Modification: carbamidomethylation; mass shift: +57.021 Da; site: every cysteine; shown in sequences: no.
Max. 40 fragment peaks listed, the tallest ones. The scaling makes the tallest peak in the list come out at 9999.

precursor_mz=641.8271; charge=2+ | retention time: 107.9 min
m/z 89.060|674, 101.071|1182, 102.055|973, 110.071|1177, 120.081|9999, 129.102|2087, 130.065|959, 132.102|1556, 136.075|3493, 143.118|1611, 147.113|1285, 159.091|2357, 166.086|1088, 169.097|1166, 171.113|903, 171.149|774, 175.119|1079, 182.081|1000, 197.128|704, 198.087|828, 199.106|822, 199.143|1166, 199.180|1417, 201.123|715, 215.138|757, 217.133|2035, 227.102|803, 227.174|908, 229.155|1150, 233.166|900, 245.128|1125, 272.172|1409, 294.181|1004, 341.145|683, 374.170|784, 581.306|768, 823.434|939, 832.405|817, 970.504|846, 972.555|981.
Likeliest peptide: GSAPFEITWFK - 99%
Mods: none
Calculated monoisotopic mass: 1281.6394 Da
Matched intensity: 40%
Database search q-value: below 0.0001
Order not shown by the fragments: G1-P4, E6-I7, T8-W9
Peak annotations: y1 at 147.113 | y2 at 294.181 | y4 at 581.306 | y6 at 823.434 | y7 at 970.504 | y1-H2O at 129.102 | b3-H2O at 198.087 | internal PFE at 374.170 | immonium E at 102.055 | immonium F at 120.081 | immonium W at 159.091

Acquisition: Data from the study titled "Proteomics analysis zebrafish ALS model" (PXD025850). Organism: Danio rerio. Conditions of this sample: material: whole larvae; time: 6 days post fertilization. Protease: trypsin. Measurements were performed with Q Exactive as the instrument.